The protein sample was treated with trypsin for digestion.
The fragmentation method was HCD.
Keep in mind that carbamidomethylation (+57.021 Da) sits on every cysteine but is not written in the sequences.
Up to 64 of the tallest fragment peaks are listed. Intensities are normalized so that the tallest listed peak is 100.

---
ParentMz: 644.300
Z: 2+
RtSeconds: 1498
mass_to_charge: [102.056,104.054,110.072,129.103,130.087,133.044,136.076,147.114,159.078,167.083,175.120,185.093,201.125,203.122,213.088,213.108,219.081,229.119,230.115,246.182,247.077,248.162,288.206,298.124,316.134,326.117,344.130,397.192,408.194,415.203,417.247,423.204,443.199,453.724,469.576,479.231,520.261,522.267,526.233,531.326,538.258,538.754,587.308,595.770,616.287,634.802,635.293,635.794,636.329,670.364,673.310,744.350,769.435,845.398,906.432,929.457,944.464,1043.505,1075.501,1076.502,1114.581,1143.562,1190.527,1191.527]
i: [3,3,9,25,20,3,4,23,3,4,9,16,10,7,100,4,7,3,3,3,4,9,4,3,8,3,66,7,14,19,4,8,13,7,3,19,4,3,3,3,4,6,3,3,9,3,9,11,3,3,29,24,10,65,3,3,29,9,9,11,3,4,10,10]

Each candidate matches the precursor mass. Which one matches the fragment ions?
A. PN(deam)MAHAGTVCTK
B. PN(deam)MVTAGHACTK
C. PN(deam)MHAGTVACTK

Candidate B. b and y ions with a match: 10 for A, 17 for B and 11 for C.

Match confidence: 99%
Marked peaks: 213.088: b2; 344.130: b3; 845.398: y8; 673.310: y6; 944.464: y9; 129.103: y1-H2O; 744.350: y7; 147.114: y1; 130.087: y1-NH3; 479.231: y4; 415.203: a4; 185.093: a2; 408.194: y3; 443.199: b4; 1076.502: y10 iso1; 635.794: precursor-H2O^2+ iso1; 1191.527: y11 iso1; 201.125: internal VT; 1190.527: y11; 635.293: precursor-H2O^2+; 248.162: y2; 1075.501: y10; 616.287: y5; 110.072: H immonium; 316.134: a3; 423.204: y8^2+; 219.081: internal N(deam)M-CO; 247.077: internal N(deam)M; 538.258: y10^2+; 326.117: b3-H2O; 595.770: y11^2+; 104.054: M immonium; 526.233: b5-H2O; 133.044: C(cam) immonium; 230.115: internal TAG